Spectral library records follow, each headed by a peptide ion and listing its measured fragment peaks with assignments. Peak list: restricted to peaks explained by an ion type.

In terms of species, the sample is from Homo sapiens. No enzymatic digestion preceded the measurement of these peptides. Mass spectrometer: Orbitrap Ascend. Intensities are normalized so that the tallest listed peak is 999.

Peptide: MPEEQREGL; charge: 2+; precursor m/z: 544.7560
474.267	31	y4
602.330	40	y5
731.368	82	y6
860.411	181	y7
957.464	999	y8
1088.511	231	precursor
Match probability: 0.99